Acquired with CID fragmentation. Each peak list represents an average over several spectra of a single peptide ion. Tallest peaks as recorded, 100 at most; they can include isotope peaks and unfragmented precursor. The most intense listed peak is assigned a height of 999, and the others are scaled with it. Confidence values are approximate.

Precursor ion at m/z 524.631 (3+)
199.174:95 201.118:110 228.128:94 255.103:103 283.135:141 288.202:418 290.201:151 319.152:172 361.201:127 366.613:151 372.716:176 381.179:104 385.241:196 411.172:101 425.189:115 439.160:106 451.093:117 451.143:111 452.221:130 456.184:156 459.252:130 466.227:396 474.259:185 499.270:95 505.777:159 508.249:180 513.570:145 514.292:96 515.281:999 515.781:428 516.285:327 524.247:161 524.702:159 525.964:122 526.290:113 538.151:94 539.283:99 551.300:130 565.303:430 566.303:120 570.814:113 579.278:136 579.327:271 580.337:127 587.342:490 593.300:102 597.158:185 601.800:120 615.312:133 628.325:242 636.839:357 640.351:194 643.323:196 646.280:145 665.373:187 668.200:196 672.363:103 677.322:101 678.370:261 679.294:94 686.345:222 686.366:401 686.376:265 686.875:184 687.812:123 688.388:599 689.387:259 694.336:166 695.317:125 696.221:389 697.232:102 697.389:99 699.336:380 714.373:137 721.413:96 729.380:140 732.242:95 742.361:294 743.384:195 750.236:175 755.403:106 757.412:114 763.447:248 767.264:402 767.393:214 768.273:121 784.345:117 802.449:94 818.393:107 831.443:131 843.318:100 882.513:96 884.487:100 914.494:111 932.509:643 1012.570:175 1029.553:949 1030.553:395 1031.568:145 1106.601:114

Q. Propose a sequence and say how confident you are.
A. SIVDKPPFTLADLR (0.99)

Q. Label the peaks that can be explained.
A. b2 at 201.12 | y2 at 288.20 | int(PFTL) at 459.25 | y4 at 474.26 | y9(2+) at 515.28 | y9(2+) 13C at 515.78 | y9(2+) 13C2 at 516.29 | y10-NH3(2+) at 570.81 | y10(2+) at 579.33 | y5 at 587.34 | y11-NH3(2+) at 628.33 | y11(2+) at 636.84 | b6 at 640.35 | y12(2+) at 686.38 | y12(2+) 13C at 686.88 | y6 at 688.39 | y6 13C at 689.39 | y8-H2O at 914.49 | y8 at 932.51 | y9 at 1029.55 | y9 13C at 1030.55 | y9 13C2 at 1031.57

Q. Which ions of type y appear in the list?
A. y2, y4, y5, y6, y8, y9, y10, y11 and y12.

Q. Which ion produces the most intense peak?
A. Ion y9(2+) is the peak at m/z 515.281: the last 9 residues (PPFTLADLR), charge 2+.

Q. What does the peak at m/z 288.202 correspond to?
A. That's y2 at m/z 288.202, in other words the last 2 residues (LR), charge 1+.